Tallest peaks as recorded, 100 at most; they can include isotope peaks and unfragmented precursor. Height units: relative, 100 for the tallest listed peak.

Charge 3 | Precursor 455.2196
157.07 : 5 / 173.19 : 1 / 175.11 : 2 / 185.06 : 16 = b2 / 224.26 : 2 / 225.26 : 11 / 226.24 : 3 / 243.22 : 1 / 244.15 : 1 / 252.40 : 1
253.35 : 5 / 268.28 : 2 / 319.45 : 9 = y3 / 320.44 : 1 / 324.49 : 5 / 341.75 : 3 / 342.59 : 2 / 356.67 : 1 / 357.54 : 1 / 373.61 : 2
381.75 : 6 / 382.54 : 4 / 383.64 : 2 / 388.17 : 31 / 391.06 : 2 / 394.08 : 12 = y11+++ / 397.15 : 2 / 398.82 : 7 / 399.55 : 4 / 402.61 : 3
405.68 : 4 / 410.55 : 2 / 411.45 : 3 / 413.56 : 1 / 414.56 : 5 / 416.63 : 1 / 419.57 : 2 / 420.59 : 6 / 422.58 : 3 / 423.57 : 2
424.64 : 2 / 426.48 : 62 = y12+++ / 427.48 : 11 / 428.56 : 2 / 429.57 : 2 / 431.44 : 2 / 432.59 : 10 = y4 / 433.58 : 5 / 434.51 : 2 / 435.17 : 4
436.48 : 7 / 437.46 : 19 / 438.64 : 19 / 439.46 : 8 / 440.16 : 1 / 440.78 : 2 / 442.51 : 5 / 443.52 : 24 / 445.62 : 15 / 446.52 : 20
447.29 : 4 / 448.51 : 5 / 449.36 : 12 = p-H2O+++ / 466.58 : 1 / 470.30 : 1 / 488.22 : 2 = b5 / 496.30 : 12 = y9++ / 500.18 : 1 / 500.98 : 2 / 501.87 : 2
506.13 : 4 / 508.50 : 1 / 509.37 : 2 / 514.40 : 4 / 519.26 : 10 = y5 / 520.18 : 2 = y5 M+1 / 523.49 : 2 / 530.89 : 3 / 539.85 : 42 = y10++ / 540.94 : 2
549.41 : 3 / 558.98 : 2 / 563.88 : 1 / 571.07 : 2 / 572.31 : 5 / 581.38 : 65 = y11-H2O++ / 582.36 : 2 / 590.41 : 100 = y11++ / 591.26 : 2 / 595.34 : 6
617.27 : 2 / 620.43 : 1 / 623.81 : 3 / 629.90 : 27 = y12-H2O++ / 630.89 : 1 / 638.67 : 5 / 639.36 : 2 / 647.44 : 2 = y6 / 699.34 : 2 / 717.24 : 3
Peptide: SPTSDNDKSLGSR
Assignment confidence: firm, 99%
Chemical formula: C53H90N18O24
Precursor error: -0.4 ppm
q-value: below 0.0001
Protein: Cytochrome b-c1 complex subunit Rieske, mitochondrial (BEMITA_LOCUS2088, A0A9P0A266)
Residues: 99-111
Residues whose order the peaks leave open: N6-D7, G11-R13

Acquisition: Biological source: Bemisia tabaci. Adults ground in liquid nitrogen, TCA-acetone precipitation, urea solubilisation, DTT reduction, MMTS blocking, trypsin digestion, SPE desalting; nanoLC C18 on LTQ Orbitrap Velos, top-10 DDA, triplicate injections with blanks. Recorded for this sample: material: whole adult insects; medium: cotton seedlings. Proteins were subjected to digestion with trypsin. Acquisition instrument: LTQ Orbitrap Velos. Expect fragment mass errors of up to 0.5 m/z.